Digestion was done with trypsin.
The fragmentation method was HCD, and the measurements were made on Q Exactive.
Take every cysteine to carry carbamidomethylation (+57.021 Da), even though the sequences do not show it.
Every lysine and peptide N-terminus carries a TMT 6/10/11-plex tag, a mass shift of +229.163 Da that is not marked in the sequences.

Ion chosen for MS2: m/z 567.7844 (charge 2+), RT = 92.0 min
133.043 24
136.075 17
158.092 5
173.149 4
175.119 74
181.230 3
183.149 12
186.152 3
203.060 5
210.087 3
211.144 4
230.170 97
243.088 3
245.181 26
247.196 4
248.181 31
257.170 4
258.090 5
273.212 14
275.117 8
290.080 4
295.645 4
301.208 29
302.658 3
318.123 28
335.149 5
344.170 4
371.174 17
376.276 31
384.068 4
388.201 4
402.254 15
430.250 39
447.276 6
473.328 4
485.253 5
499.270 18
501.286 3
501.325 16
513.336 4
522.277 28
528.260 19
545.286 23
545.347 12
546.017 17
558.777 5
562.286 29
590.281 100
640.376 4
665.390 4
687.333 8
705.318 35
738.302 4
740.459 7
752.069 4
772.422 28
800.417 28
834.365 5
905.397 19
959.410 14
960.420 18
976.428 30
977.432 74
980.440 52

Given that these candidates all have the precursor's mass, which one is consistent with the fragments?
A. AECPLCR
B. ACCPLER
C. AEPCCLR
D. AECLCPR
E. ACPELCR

Answer: A

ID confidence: firm, 99%
Peak identities: C(cam) immonium 133.043; y1-NH3 158.092; y1 175.119; whole tag 230.170; a1 273.212; b1 301.208; y2-NH3 318.123; y2 335.149; internal CPL 371.174; a2 402.254; b2 430.250; y4-NH3 528.260; y4 545.286; p-H2O 2+ 558.777; a3 562.286; b3 590.281; b4 687.333; y5 705.318; a5 772.422; b5 800.417; y6 834.365